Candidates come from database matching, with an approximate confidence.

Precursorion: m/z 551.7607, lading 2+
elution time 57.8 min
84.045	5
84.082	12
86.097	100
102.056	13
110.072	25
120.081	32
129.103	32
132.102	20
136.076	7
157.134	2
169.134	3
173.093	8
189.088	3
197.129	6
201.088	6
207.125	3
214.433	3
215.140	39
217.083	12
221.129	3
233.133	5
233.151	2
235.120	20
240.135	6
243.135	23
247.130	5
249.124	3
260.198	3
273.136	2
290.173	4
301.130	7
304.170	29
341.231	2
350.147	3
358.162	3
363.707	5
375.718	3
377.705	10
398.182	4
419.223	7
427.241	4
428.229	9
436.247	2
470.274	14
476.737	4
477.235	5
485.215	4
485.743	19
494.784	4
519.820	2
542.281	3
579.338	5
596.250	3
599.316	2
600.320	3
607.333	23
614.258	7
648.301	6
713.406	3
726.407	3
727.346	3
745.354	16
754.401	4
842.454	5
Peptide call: LEDPHYSEL
How sure: near certain, 98%
Mods: none; Chemical formula: C49H71N11O18; Backbone bonds with an ion: 4 of 8; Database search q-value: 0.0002; Taxon: Homo sapiens
Fragment annotation: 132.102: y1, 648.301: y5, 745.354: y6, 243.135: b2, 358.162: b3, 727.346: y6-H2O, 215.140: a2, 350.147: internal-DPH, 398.182: internal-PHY, 485.215: internal-PHYS, 614.258: internal-PHYSE, 84.045: immonium E-H2O, 86.097: immonium L/I, 102.056: immonium E, 110.072: immonium H, 136.076: immonium Y

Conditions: The specimen is from Homo sapiens. The study examines how knocking out single genes of the HLA class I antigen processing and presentation machinery (B2M, TAP1, TAP2, TAPBP, IRF2, PDIA3, ERAP1, GANAB, SPPL3, CANX, CALR) in isogenic HAP1 cells changes the presented immunopeptidome compared with wild type cells. Three biological replicates per clone were immunoprecipitated for HLA-I peptides and measured by DDA and DIA, alongside shotgun proteomics. The analysis was done without digesting the sample with a protease. Fragmentation was carried out by HCD, with Q Exactive HF as the instrument.